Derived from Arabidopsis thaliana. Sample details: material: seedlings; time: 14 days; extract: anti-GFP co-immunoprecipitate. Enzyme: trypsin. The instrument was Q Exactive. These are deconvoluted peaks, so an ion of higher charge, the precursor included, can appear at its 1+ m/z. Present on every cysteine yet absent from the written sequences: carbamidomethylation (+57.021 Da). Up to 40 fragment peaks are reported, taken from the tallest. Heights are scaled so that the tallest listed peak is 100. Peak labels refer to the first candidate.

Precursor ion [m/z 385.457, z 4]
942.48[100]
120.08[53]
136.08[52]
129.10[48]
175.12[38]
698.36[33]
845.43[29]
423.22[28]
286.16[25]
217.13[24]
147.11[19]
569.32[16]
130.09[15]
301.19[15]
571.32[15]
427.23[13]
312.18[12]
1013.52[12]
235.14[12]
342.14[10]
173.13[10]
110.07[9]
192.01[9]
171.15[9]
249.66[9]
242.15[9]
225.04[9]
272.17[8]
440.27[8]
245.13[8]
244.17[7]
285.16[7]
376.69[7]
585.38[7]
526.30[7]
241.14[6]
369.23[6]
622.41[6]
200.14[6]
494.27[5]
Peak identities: 175.12 -> y1, 312.18 -> y2, 440.27 -> y3, 569.32 -> y4, 285.16 -> y4^2+, 698.36 -> y5, 845.43 -> y6, 423.22 -> y6^2+, 942.48 -> y7, 1013.52 -> y8, 242.15 -> b2, 427.23 -> b4, 526.30 -> b5, 217.13 -> PF-CO internal, 245.13 -> PF internal, 110.07 -> Imm-H, 120.08 -> Imm-F
Candidate: LQQGVAPFEEKHR [0.99]
Calculated monoisotopic mass: 1537.8001 Da; Explained intensity: 56%; Cleavages seen: 10 of 12; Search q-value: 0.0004; Observed mass: 1537.799 Da